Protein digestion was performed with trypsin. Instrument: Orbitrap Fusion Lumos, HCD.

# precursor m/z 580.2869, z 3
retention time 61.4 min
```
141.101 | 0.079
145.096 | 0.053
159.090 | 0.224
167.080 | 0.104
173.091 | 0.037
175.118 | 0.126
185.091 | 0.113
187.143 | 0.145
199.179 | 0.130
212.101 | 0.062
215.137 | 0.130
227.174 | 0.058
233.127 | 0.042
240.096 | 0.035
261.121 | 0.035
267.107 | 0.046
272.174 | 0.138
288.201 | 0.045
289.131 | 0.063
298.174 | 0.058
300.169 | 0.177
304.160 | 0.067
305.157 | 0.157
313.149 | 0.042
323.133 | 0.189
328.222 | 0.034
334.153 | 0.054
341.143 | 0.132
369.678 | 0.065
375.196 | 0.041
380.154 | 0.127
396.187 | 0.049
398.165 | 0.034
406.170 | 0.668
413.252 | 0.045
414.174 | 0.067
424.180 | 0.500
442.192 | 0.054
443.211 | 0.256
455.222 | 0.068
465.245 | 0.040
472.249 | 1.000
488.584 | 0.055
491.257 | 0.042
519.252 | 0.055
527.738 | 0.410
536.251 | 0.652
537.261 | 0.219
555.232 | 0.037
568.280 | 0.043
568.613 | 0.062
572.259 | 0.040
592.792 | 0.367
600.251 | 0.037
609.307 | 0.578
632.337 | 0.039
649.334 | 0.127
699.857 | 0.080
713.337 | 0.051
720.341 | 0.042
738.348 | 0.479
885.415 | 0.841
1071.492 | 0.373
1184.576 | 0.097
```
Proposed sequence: (pyro)-EGATTLLWFEHPAER
Match confidence: leaning
Annotated peaks:
```
141.101 | 0.079 "?"
145.096 | 0.053 "int. AT-CO"
159.090 | 0.224 "imm. W"
167.080 | 0.104 "?"
173.091 | 0.037 "int. AT"
175.118 | 0.126 "y1"
185.091 | 0.113 "?"
187.143 | 0.145 "int. TL-CO"
199.179 | 0.130 "int. LL-CO"
212.101 | 0.062 "a3"
215.137 | 0.130 "int. TL"
227.174 | 0.058 "int. LL"
233.127 | 0.042 "?"
240.096 | 0.035 "b3"
261.121 | 0.035 "?"
267.107 | 0.046 "int. EH"
272.174 | 0.138 "int. LW-CO"
288.201 | 0.045 "?"
289.131 | 0.063 "?"
298.174 | 0.058 "?"
300.169 | 0.177 "int. LW"
304.160 | 0.067 "y2"
305.157 | 0.157 "y5++"
313.149 | 0.042 "a4"
323.133 | 0.189 "b4-H2O"
328.222 | 0.034 "int. TLL"
334.153 | 0.054 "int. WF"
341.143 | 0.132 "b4"
369.678 | 0.065 "y6++"
375.196 | 0.041 "y3"
380.154 | 0.127 "?"
396.187 | 0.049 "?"
398.165 | 0.034 "?"
406.170 | 0.668 "?"
413.252 | 0.045 "int. LLW"
414.174 | 0.067 "int. FEH"
424.180 | 0.500 "b5-H2O"
442.192 | 0.054 "b5"
443.211 | 0.256 "y7++"
455.222 | 0.068 "y4-NH3"
465.245 | 0.040 "?"
472.249 | 1.000 "y4"
488.584 | 0.055 "?"
491.257 | 0.042 "?"
519.252 | 0.055 "?"
527.738 | 0.410 "y8-NH3++"
536.251 | 0.652 "y8++"
537.261 | 0.219 "b6-H2O"
555.232 | 0.037 "?"
568.280 | 0.043 "?"
568.613 | 0.062 "?"
572.259 | 0.040 "?"
592.792 | 0.367 "y9++"
600.251 | 0.037 "int. WFEH"
609.307 | 0.578 "y5"
632.337 | 0.039 "?"
649.334 | 0.127 "y10++"
699.857 | 0.080 "y11++"
713.337 | 0.051 "?"
720.341 | 0.042 "y6-H2O"
738.348 | 0.479 "y6"
885.415 | 0.841 "y7"
1071.492 | 0.373 "y8"
1184.576 | 0.097 "y9"
```